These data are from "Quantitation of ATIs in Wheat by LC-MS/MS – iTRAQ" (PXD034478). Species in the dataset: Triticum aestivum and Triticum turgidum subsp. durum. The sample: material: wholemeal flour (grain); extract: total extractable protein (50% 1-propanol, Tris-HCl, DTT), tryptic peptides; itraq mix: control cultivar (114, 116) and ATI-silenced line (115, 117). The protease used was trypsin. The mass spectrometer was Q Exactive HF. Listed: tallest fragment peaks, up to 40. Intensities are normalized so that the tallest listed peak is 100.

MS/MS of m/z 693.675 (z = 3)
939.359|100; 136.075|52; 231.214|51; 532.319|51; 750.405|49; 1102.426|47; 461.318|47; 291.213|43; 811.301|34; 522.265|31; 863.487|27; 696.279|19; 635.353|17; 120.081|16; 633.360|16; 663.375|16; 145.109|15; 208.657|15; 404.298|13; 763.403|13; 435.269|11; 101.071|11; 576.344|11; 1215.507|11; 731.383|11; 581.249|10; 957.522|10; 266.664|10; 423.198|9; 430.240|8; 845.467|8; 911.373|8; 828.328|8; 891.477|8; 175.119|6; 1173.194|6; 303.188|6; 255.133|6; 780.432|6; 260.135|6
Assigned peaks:
| m/z | ion |
|---|---|
| 291.21 | y1 +K[+144.1021] |
| 435.27 | y3 +GS |
| 532.32 | y4 +P |
| 266.66 | y4++ |
| 633.36 | y5 +T |
| 780.43 | y6 +F |
| 260.14 | b1 +[+144.1021]-D |
| 423.20 | b2 +Y |
| 522.27 | b3 +V |
| 635.35 | b4 +L |
| 763.40 | b5 +Q |
| 891.48 | b6 +Q |
| 863.49 | y7-H2O |
| 101.07 | imm. Q |
| 120.08 | imm. F |
| 136.08 | imm. Y |
| 145.11 | whole tag |
Top candidate: [+144.1021]-DYVLQQTC[+45.9877]GTFTPGSK[+144.1021] - 0.99
Modified residues: an iTRAQ 4-plex tag on the N-terminus, methylthio (MMTS) blocking on C8 and an iTRAQ 4-plex tag on K16
Chemical formula: C85[13C]6H143N21[15N]2O28S2
Monoisotopic mass: 2078.0056 Da
Backbone bonds with an ion: 11 of 15
Neutral mass: 2078.003 Da
Apparently also in the isolation window: [+144.1021]-MSSMDDQYLLSSDGLK[+144.1021], 3+, precursor 693.34. Ions: y2 404.30, y3 461.32, y4 576.34, b4 581.25, y5 663.38, b5 696.28, y6 750.41, b6 811.30, b7 939.36, b8 1102.43, b9 1215.51